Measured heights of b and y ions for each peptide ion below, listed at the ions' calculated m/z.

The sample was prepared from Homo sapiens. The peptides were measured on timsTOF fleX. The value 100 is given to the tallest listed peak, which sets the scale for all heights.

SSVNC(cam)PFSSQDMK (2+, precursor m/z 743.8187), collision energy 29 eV
278.153 60 y2
388.183 50 b4
393.180 73 y3
521.239 32 y4
548.213 100 b5
608.271 68 y5
645.266 90 b6
695.303 66 y6
792.334 8 b7
842.371 54 y7
939.424 58 y8
1094.457 67 b10
1099.455 34 y9
1209.484 37 b11
1213.498 8 y10
1312.566 38 y11
1340.525 30 b12

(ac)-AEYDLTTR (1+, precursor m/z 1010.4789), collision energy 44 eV
377.214 78 y3
406.161 58 b3
490.298 43 y4
521.188 100 b4
605.325 57 y5
768.389 38 y6

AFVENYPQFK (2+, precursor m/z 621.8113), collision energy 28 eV
219.113 24 b2
318.181 61 b3
519.293 100 y4
561.267 44 b5
682.356 45 y5
796.399 62 y6
821.383 34 b7
925.441 43 y7
1024.510 24 y8

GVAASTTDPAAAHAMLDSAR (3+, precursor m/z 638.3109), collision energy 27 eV
299.171 86 b4
386.203 54 b5
448.215 79 y4
521.759 52 y10^2
557.277 93 y11^2
561.299 40 y5
588.299 53 b7
605.803 34 y12^2
663.317 82 y13^2
692.340 41 y6
703.326 38 b8
713.841 44 y14^2
763.377 40 y7
764.365 79 y15^2
807.881 90 y16^2
843.399 93 y17^2
878.918 100 y18^2
900.436 37 y8
971.473 46 y9
1113.547 29 y11
1210.600 46 y12
1325.627 21 y13

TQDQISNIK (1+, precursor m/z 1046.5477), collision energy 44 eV
473.199 74 b4
574.356 100 y5
586.283 78 b5
673.315 30 b6
702.414 44 y6
787.358 75 b7
900.442 76 b8